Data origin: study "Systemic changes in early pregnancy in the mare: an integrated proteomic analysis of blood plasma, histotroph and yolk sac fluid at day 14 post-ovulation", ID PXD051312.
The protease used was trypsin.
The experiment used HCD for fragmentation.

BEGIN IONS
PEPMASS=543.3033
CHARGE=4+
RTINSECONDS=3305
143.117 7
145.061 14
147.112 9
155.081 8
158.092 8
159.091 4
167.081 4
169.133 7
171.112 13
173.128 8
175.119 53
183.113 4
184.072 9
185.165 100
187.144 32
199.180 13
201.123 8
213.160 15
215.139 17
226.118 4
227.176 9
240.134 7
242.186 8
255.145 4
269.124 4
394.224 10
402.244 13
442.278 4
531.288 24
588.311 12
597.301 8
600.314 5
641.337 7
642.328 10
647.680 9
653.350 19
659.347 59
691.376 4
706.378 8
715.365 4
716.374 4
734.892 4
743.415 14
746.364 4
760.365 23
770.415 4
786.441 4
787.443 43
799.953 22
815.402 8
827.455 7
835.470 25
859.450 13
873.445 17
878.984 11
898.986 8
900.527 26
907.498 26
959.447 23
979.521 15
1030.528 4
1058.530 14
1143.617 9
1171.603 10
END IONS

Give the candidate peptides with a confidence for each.
VIGSGSALSRNEVLKQEVQR
Assignment confidence: very strong, 99%

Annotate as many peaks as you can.
175.119: y1 +R
402.244: y3 +VQ
531.288: y4 +E
659.347: y5 +Q
787.443: y6 +K
394.224: y6(2+)
900.527: y7 +L
743.415: y12(2+)
799.953: y13(2+) +L
835.470: y14(2+) +A
878.984: y15(2+) +S
907.498: y16(2+) +G
979.521: y18(2+) +GS
653.350: y18(3+)
213.160: b2 +VI
1171.603: b12
158.092: y1-NH3
641.337: y5-H2O
642.328: y5-NH3
770.415: y6-NH3
691.376: y11-NH3(2+)
734.892: y12-NH3(2+)
898.986: y16-NH3(2+)
185.165: a2
242.186: a3
1143.617: a12
143.117: internal IG-CO
145.061: internal GS
171.112: internal IG
173.128: internal LS-CO
183.113: internal LS-H2O
201.123: internal LS

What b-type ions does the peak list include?
b2 and b12.

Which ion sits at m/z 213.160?
m/z 213.160 = b2; the first 2 residues (VI), charge 1+.